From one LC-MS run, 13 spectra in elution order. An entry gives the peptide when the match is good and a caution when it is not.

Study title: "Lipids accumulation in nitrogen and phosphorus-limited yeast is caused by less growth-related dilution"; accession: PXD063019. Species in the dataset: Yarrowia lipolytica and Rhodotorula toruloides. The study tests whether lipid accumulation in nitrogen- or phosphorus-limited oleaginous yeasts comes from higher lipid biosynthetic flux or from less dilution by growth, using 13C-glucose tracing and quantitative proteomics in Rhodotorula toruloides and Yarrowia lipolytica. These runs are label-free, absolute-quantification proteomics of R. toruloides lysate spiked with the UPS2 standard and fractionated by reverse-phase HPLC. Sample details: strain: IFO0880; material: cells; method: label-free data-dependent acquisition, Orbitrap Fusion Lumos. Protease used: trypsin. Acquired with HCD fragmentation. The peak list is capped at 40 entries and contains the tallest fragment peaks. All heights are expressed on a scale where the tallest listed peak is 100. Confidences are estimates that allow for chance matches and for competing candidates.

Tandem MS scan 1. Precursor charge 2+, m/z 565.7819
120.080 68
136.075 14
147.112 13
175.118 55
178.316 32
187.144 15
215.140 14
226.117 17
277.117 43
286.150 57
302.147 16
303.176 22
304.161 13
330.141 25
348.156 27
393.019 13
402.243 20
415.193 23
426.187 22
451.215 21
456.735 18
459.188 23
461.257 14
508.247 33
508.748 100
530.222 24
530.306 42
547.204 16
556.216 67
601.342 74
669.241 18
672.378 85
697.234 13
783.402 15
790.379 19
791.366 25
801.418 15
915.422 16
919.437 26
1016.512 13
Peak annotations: y1 +R at 175.118, y2 +Q at 303.176, y3 +V at 402.243, y4 +Q at 530.306, y5 +A at 601.342, y6 +A at 672.378, y7 +E at 801.418, b3 +(pyro)-EAF at 330.141, b4 +E at 459.188, b5 +A at 530.222, y2-NH3 at 286.150, y7-H2O at 783.402, a3 at 302.147, internal-FE at 277.117, internal-AFE at 348.156, imm. F at 120.080
Peptide candidates:
* (pyro)-EAFEAAQVQR: likely, 75%

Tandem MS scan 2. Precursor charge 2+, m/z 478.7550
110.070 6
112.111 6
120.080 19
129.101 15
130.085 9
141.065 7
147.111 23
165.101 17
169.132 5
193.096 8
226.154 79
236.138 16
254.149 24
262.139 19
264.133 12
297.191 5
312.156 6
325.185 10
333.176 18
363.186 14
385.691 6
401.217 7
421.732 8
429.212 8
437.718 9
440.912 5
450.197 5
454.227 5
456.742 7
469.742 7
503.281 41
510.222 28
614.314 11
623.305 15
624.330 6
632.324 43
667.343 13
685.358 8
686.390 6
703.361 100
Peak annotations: y1 +K at 147.111, y2 +D at 262.139, y3 +A at 333.176, y5 +GL at 503.281, y6 +E at 632.324, y7 +A at 703.361, b2 +GT(-h2o) at 141.065, b3 +I at 254.149, b4 +A at 325.185, b5 +E at 454.227, b7 +GL at 624.330, y1-H2O at 129.101, y1-NH3 at 130.085, y6-H2O at 614.314, y7-H2O at 685.358, b3-H2O at 236.138, a3 at 226.154, a4 at 297.191, p-H2O 2+ at 469.742
Peptide candidates:
* GT(-h2o)IAEGLADK: very likely, 85%
Mass error: -2.1 ppm
Stretches of unproven order: G1-T2, G6-L7

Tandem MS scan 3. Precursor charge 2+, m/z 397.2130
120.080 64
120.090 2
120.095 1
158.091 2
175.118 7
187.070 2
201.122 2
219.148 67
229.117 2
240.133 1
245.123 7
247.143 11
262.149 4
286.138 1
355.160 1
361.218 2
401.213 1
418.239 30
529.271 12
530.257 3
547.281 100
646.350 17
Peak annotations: y1 +R at 175.118, y2 +S at 262.149, y3 +V at 361.218, y4 +G at 418.239, y5 +E at 547.281, y6 +V at 646.350, b2 +FV at 247.143, y1-NH3 at 158.091, y2-NH3 at 245.123, y4-NH3 at 401.213, y5-H2O at 529.271, y5-NH3 at 530.257, a2 at 219.148, internal-EG at 187.070, internal-VE-CO at 201.122, internal-VE at 229.117, internal-VEG at 286.138, imm. F at 120.080
Peptide candidates:
* FVEGVSR: near certain, 99%
Mass error: -2.0 ppm
Stretches of unproven order: none

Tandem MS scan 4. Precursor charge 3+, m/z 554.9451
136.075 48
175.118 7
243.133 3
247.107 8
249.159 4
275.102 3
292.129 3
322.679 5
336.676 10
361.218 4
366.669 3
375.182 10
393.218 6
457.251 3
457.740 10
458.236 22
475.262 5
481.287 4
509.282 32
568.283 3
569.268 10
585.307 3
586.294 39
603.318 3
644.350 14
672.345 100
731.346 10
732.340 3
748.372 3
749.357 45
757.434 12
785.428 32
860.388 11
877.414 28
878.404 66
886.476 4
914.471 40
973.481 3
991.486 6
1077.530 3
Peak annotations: y1 +R at 175.118, y3 +SV at 361.218, y4 +N at 475.262, y5 +Q(-nh3) at 586.294, y6 +Y at 749.357, y6 2+ at 375.182, y7 +E at 878.404, y8 +I at 991.486, b5 at 509.282, b6 +Y at 672.345, b6 2+ at 336.676, b7 +I at 785.428, b7 2+ at 393.218, b8 +E at 914.471, b8 2+ at 457.740, b9 +Y at 1077.530, y4-H2O at 457.251, y4-NH3 at 458.236, y5-H2O at 568.283, y5-NH3 at 569.268, y6-H2O at 731.346, y6-NH3 2+ at 366.669, y7-H2O at 860.388, y8-H2O at 973.481, a5 at 481.287, a6 at 644.350, a7 at 757.434, a8 at 886.476, internal-IE at 243.133, internal-YQ(-nh3)-CO at 247.107, internal-YQ(-nh3) at 275.102, imm. Y at 136.075
Peptide candidates:
* RPPSAYIEYQ(-nh3)NSVR: likely, 70%

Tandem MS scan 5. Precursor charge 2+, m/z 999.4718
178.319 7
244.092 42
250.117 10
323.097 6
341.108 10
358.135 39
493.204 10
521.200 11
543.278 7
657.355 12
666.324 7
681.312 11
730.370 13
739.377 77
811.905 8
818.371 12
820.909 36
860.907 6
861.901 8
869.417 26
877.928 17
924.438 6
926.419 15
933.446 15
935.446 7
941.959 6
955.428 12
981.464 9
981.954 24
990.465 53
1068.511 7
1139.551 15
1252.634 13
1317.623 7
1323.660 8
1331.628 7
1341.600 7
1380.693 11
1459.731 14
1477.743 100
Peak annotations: y6 at 681.312, y7 +H at 818.371, y8 +H at 955.428, y9 +I at 1068.511, y10 +A at 1139.551, y11 +I at 1252.634, y12 +A at 1323.660, y13 +G at 1380.693, y14 +P at 1477.743, y14 2+ at 739.377, y15 2+ +Y at 820.909, y16 2+ +N at 877.928, y17 2+ +Q at 941.959, b2 +DQ at 244.092, b3 +N at 358.135, b4 +Y at 521.200, b12 at 1317.623, b17 2+ at 926.419, y14-H2O at 1459.731, y14-H2O 2+ at 730.370, y15-H2O 2+ at 811.905, y16-NH3 2+ at 869.417, y17-NH3 2+ at 933.446, b3-NH3 at 341.108, a4 at 493.204, p-H2O 2+ at 990.465
Peptide candidates:
* DQNYPGAIAIHHPNVAEK, carrying an aluminium ion in place of three protons (+23.958 Da) at an undetermined site: very likely, 90%

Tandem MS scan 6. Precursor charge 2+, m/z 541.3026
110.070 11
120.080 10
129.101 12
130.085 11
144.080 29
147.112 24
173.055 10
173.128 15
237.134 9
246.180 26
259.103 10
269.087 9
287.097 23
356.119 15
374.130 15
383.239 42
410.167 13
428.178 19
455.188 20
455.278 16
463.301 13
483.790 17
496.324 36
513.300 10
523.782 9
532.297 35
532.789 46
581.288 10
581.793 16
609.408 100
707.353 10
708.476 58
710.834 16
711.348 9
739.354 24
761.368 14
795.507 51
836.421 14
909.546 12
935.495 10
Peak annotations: y1 +K at 147.112, y2 +V at 246.180, y3 +H at 383.239, y4 +L at 496.324, y5 +L at 609.408, y6 +V at 708.476, y7 +S at 795.507, y8 +N at 909.546, y8 2+ at 455.278, y9 2+ +G at 483.790, b2 +N(deam)G at 173.055, b3 +N at 287.097, b4 +S at 374.130, b8 at 836.421, b9 +V at 935.495, y1-H2O at 129.101, y1-NH3 at 130.085, b3-H2O at 269.087, b4-H2O at 356.119, b5-H2O at 455.188, a3 at 259.103, p-H2O 2+ at 532.297, p-NH3 2+ at 532.789, internal-HV at 237.134, internal-VLLH at 463.301, imm. H at 110.070
Peptide candidates:
* N(deam)GNSVLLHVK: near certain, 99%
Mass error: -2.0 ppm
Stretches of unproven order: none

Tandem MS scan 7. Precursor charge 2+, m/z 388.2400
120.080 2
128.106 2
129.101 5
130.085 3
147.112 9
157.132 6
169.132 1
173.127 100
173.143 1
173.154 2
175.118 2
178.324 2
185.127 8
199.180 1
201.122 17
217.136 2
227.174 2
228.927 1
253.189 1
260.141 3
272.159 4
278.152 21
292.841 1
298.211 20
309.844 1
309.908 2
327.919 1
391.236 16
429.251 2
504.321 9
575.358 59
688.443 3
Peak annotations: y1 +K at 147.112, y2 +M at 278.152, y3 +L at 391.236, y4 +I at 504.321, y5 +A at 575.358, y6 +L at 688.443, b2 +SL at 201.122, b3 +A at 272.159, y1-H2O at 129.101, y1-NH3 at 130.085, y2-H2O at 260.141, a2 at 173.127, internal-LA-CO at 157.132, internal-LA at 185.127, internal-IL-CO at 199.180, internal-IL at 227.174, internal-LAI at 298.211, internal-AILM at 429.251
Peptide candidates:
* SLAILMK: near certain, 99%
Mass error: -2.4 ppm
Stretches of unproven order: none

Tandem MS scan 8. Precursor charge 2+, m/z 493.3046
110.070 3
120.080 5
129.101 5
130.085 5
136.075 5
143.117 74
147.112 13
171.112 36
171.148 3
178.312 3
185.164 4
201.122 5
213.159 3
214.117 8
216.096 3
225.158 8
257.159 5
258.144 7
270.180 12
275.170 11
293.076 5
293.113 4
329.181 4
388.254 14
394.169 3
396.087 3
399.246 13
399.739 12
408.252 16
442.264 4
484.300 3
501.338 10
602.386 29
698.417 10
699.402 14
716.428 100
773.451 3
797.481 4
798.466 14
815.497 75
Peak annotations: y1 +K at 147.112, y2 +Q at 275.170, y3 +L at 388.254, y4 +L at 501.338, y5 +T at 602.386, y6 +N at 716.428, y7 +V at 815.497, y7 2+ at 408.252, b2 +GL at 171.112, b3 +V at 270.180, y1-H2O at 129.101, y1-NH3 at 130.085, y2-H2O at 257.159, y2-NH3 at 258.144, y6-H2O at 698.417, y6-NH3 at 699.402, y7-H2O at 797.481, y7-NH3 at 798.466, y7-H2O 2+ at 399.246, y7-NH3 2+ at 399.739, a2 at 143.117, p-H2O 2+ at 484.300, internal-LV-CO at 185.164, internal-LV at 213.159, internal-VN at 214.117, internal-NT at 216.096, internal-NTL at 329.181, internal-NTLL at 442.264
Peptide candidates:
* GLVNTLLQK: near certain, 99%
Mass error: -2.2 ppm
Stretches of unproven order: G1-L2

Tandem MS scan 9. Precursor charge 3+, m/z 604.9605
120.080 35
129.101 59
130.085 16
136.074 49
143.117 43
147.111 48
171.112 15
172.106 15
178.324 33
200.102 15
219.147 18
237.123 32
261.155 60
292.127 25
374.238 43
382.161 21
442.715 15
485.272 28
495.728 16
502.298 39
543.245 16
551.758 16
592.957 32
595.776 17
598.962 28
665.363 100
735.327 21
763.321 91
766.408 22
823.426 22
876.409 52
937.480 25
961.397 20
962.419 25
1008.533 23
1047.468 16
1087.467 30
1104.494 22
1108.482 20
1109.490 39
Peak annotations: y1 +K at 147.111, y2 +N at 261.155, y3 +I at 374.238, y4 +Q at 502.298, y5 +Y at 665.363, y6 +T at 766.408, y7 +G at 823.426, y8 +N at 937.480, b2 +GL at 171.112, b7 at 763.321, b8 +I at 876.409, b10 +NG at 1047.468, y1-H2O at 129.101, y1-NH3 at 130.085, y4-NH3 at 485.272, a2 at 143.117, a7 at 735.327, p-H2O 3+ at 598.962, internal-YQ at 292.127, imm. Y at 136.074
Peptide candidates:
* GLINDPEINGTYQINK and an aluminium ion in place of three protons (+23.958 Da), position not fixed by the fragments: very likely, 90%

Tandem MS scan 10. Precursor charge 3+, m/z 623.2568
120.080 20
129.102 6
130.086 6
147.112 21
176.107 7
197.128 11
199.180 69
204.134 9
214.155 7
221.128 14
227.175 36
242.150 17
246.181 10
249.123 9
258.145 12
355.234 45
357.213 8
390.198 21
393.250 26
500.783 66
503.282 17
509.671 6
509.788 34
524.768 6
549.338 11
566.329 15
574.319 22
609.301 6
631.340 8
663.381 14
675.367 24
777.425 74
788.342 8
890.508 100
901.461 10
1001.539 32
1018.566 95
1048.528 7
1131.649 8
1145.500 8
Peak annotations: y1 +K at 147.112, y2 +G at 204.134, y4 +GE at 390.198, y5 +I at 503.282, y6 +A at 574.319, y7 +T at 675.367, b2 +FT at 249.123, y1-H2O at 129.102, y1-NH3 at 130.086, a2 at 221.128, imm. F at 120.080
Peptide candidates:
* FTSTASAVEDMTAIGEGK with an iron(III) ion in place of three protons (+52.911 Da); the site is not settled: toss-up, 40%

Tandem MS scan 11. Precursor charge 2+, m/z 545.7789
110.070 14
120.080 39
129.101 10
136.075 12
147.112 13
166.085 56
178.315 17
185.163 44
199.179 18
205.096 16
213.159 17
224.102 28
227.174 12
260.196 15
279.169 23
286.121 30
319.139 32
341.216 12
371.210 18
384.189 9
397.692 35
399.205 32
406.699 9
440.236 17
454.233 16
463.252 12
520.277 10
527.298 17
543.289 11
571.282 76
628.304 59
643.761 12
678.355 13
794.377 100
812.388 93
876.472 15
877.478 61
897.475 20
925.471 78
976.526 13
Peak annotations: y1 +F at 166.085, y2 +L at 279.169, y4 +PS at 463.252, y5 +G at 520.277, b5 at 571.282, b6 +G at 628.304, b8 +PS at 812.388, b8 2+ at 406.699, b9 +L at 925.471, b8-H2O at 794.377, b8-H2O 2+ at 397.692, b9-H2O 2+ at 454.233, a5 at 543.289, a9 at 897.475, imm. F at 120.080
Peptide candidates:
* REDGIGPSLF: likely, 70%

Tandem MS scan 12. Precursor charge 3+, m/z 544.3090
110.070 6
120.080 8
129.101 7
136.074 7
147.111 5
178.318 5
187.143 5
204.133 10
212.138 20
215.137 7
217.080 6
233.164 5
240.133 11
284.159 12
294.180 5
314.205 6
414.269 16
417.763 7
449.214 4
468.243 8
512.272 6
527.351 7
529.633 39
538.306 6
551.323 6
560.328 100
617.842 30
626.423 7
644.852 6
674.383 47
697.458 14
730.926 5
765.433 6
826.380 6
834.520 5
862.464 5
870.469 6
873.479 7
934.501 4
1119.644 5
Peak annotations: y1 +K at 147.111, y2 +G at 204.133, y4 +PL at 414.269, y5 +L at 527.351, y6 +V at 626.423, y7 +A at 697.458, y8 +H at 834.520, y8 2+ at 417.763, y11 +PST at 1119.644, y11 2+ at 560.328, y12 2+ +D at 617.842, y13 2+ +L at 674.383, y14 2+ +I at 730.926, y15 2+ +S(-h2o) at 765.433, b3 +TS(-h2o)I at 284.159, b5 +LD at 512.272, y1-H2O at 129.101, y11-H2O 2+ at 551.323, p-H2O 3+ at 538.306, imm. H at 110.070
Peptide candidates:
* TS(-h2o)ILDPSTHAVLPLGK: likely, 65%
* T(-h2o)SILDPSTHAVLPLGK: long shot, 20%

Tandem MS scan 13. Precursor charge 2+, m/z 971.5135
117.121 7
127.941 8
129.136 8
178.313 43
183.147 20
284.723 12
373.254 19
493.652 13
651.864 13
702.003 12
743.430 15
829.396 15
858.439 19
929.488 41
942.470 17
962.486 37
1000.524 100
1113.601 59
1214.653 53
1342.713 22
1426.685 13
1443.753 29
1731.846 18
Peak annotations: y3 +VVR at 373.254, y7 at 743.430, y9 +AD at 929.488, y10 +A at 1000.524, y11 +I at 1113.601, y12 +T at 1214.653, y13 +Q at 1342.713, y14 +T at 1443.753, y17 +SNS at 1731.846, b8 at 829.396, b9 +I at 942.470, a2 at 183.147, p-H2O 2+ at 962.486
Peptide candidates:
* PLSNSTQTIAADLAADVVR: very likely, 90%
Mass error: -2.2 ppm
Stretches of unproven order: P1-L2, S3-S5, A11-D12, L13-D16, V17-R19